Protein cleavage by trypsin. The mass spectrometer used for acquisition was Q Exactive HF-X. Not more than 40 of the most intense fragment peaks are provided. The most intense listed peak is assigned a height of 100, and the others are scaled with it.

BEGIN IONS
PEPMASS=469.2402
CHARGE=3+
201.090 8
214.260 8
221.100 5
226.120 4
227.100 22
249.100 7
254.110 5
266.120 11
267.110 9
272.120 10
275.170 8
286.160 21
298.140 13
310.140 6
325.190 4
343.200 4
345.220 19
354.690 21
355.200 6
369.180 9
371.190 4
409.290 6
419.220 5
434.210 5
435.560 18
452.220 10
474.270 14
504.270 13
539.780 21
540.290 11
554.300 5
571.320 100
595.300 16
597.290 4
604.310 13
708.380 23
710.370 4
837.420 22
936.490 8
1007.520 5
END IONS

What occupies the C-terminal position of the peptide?
R (arginine).

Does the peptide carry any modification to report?
Nope.

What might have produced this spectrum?
TPEAAVEHPEAVR (prob. 0.99)

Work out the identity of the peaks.
int. EH-H2O at 249.100, int. EH at 267.110, y5++ at 286.160, int. PEA at 298.140, b3-H2O at 310.140, y3 at 345.220, y6++ at 354.690, int. PEAA at 369.180, int. EAAV at 371.190, y7++ at 419.220, y12+++ at 435.560, b5-H2O at 452.220, y4 at 474.270, y9++ at 504.270, y10++ at 539.780, y5-NH3 at 554.300, y5 at 571.320, y11-H2O++ at 595.300, int. PEAAVE at 597.290, y11++ at 604.310, y6 at 708.380, y7 at 837.420, y8 at 936.490, y9 at 1007.520